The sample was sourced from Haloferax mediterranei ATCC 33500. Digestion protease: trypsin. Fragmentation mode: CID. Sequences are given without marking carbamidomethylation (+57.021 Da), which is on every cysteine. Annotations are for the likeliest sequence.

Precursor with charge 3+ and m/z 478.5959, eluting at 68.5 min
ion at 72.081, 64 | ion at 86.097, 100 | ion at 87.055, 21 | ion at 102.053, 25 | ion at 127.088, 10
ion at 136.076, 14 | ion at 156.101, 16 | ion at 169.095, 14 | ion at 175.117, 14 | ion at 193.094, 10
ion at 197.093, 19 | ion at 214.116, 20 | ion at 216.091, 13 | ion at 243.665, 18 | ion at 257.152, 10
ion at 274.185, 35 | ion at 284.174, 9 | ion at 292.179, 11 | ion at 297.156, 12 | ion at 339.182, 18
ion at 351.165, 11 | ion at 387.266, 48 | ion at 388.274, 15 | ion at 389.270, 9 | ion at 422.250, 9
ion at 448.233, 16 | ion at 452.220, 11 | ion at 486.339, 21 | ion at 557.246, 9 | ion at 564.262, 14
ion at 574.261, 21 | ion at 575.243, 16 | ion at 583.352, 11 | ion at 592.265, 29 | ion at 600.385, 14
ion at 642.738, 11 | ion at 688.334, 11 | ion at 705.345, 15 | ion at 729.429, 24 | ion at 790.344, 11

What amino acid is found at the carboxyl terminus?
R (arginine).

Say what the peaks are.
175.12 y1, 274.19 y2, 387.27 y3, 486.34 y4, 600.39 y5, 729.43 y6, 214.12 b2, 592.27 b6, 705.35 b7, 583.35 y5-NH3, 292.18 y5-NH3++, 197.09 b2-NH3, 297.16 b3-H2O, 574.26 b6-H2O, 575.24 b6-NH3, 688.33 b7-NH3, 72.08 immonium V, 86.10 immonium L/I, 87.06 immonium N, 102.05 immonium E, 136.08 immonium Y

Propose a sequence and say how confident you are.
1) VNTGGYIENVLVR - very high, 99%

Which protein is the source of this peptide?
Phosphosulfolactate synthase (HFX_5167, I3R9U1), residues 84 to 96.

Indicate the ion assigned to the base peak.
Assignment for m/z 86.097: immonium L/I, i.e. the immonium ion of leucine or isoleucine.

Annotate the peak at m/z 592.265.
m/z 592.265 = b6; the first 6 residues (VNTGGY), charge 1+.

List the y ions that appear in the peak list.
y1, y2, y3, y4, y5 and y6.